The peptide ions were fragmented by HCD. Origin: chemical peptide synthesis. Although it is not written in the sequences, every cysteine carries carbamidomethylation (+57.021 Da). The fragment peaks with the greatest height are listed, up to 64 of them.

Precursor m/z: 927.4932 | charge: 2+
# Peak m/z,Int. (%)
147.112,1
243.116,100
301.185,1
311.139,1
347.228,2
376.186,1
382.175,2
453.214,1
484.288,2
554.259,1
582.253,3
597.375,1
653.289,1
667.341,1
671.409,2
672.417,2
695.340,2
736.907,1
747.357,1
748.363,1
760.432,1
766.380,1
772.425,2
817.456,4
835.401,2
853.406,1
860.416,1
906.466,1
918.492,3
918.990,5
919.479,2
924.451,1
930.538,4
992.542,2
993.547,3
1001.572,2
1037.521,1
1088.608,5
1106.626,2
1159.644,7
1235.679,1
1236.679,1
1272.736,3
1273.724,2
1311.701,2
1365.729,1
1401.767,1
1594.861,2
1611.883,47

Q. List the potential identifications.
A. FYAAEIASALGYLHSIK (confidence 0.99)

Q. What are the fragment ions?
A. 147.11 y1 | 311.14 b2 | 347.23 y3 | 382.18 b3 | 453.21 b4 | 484.29 y4 | 554.26 a5 | 582.25 b5 | 597.38 y5 | 667.34 a6 | 695.34 b6 | 736.91 y14++ | 748.36 b7-H2O | 760.43 y6 | 766.38 b7 | 772.43 y15++ | 817.46 y7 | 835.40 b8-H2O | 853.41 b8 | 918.49 prec-H2O++ | 918.99 prec-NH3++ | 924.45 b9 | 930.54 y8 | 1001.57 y9 | 1037.52 b10 | 1088.61 y10 | 1159.64 y11 | 1272.74 y12 | 1401.77 y13

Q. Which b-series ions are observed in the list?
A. b2, b3, b4, b5, b6, b7, b8, b9 and b10.

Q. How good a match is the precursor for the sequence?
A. The theoretical m/z is 927.4934, which gives an error of -0.3 ppm.